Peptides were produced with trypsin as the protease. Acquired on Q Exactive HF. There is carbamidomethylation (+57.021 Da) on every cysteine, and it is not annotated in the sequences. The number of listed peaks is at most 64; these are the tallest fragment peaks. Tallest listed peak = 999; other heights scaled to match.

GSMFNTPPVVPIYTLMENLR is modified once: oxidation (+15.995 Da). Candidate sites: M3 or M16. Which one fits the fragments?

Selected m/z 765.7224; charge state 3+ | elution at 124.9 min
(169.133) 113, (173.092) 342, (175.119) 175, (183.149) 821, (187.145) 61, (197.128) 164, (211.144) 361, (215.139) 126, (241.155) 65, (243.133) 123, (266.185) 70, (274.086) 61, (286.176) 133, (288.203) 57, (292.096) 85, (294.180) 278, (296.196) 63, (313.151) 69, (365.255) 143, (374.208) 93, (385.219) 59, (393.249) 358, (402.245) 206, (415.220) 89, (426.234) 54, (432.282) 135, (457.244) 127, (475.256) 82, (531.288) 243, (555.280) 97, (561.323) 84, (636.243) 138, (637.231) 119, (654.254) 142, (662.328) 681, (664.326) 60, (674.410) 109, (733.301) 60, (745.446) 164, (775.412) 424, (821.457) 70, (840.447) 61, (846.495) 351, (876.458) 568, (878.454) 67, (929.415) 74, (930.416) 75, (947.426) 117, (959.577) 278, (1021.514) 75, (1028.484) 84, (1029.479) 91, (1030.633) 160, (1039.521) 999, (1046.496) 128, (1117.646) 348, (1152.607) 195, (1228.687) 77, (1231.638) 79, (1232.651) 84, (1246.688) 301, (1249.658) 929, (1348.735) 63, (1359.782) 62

So it is M3: GSM[+15.9949]FNTPPVVPIYTLMENLR. Agreement with y5 at 662.328, y8 at 1039.521 and y10 at 1249.658 is found for M3 but not for M16.

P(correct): 99%
Annotation:
y1	175.119
y2	288.203
y3	402.245
y4	531.288
y5	662.328
y6	775.412
y7	876.458
y8	1039.521
y9	1152.607
y10	1249.658
y11	1348.735
y14++	821.457
b3	292.096
b6	654.254
b9	947.426
b10	1046.496
y3-NH3	385.219
y8-H2O	1021.514
y10-H2O	1231.638
b3-H2O	274.086
b6-H2O	636.243
b6-NH3	637.231
b7-H2O	733.301
b9-H2O	929.415
b10-H2O	1028.484
internal-PV-CO	169.133
internal-PI-CO	183.149
internal-TL-CO	187.145
internal-PV	197.128
internal-PI	211.144
internal-TL	215.139
internal-PPV	294.180
internal-PVV	296.196
internal-NTP	313.151
internal-PIY	374.208
internal-PPVV	393.249
internal-PIYT	475.256
b9-H2O isotope	930.416
b10-H2O isotope	1029.479
y10-H2O isotope	1232.651
Apparently also in the isolation window: TAIESALTALETALK/2 at m/z 766.43, with b2 173.092, b3 286.176, b4 415.220, y4 432.282, y5 561.323, y6 674.410, y7 745.446, y8 846.495, y9 959.577, y11 1117.646, y12 1246.688